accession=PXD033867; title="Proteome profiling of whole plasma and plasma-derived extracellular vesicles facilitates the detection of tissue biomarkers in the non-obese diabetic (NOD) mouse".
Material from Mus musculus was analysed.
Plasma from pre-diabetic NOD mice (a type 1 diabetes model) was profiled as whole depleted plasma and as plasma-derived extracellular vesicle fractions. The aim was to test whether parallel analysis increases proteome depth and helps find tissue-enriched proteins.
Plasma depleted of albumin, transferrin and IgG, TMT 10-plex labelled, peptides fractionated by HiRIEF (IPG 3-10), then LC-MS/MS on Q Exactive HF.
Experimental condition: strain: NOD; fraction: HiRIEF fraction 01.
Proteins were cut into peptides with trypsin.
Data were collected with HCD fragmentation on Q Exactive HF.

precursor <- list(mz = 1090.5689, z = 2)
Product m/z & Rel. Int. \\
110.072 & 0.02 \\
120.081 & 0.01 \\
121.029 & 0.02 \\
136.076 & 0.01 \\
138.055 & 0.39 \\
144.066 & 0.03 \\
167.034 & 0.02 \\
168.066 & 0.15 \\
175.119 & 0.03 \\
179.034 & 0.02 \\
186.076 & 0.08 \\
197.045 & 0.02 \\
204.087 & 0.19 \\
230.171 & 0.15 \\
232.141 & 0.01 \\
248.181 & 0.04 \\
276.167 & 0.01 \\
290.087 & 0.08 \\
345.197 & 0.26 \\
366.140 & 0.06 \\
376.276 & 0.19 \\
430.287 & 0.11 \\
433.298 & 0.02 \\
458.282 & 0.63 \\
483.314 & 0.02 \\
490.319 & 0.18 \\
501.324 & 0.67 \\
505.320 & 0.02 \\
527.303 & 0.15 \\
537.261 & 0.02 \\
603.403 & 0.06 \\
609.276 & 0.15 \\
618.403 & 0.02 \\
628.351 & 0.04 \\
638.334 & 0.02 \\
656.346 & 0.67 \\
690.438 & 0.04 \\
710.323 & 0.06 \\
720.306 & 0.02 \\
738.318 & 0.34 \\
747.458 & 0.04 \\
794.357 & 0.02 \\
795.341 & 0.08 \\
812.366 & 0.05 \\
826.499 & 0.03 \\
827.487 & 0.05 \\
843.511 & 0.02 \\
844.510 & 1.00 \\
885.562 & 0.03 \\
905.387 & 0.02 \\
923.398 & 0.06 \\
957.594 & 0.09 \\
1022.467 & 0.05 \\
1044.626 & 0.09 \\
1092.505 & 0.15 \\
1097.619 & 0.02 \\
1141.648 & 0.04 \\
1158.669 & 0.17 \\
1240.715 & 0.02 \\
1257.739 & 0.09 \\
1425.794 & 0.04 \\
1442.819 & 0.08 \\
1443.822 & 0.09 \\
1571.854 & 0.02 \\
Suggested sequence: [+229.1629]-DIC[+47.9847]EGQVNSLPGSINK[+229.1629], probability 90%
Share of listed intensity explained: 57%
Cleavages seen: 15 of 15
Source protein: Complement C3 (C3, P01027)
Position in protein: 1156-1171
Precursor neutral mass: 2179.123 Da
Order not fixed by the main ion series: none
Identified fragments:
844.510 y6
458.282 b2
738.318 b4
345.197 b1
376.276 y1
490.319 y2
1158.669 y9
230.171 intact tag
609.276 b3
430.287 a2
1443.822 y12 iso1
1257.739 y10
1044.626 y8
957.594 y7
1442.819 y12
795.341 b5
923.398 b6
710.323 a4
603.403 y3
827.487 y6-NH3
1022.467 b7
1141.648 y9-NH3
690.438 y4
747.458 y5
1425.794 y12-NH3
826.499 y6-H2O
905.387 b6-H2O
1240.715 y10-NH3
1571.854 y13
720.306 b4-H2O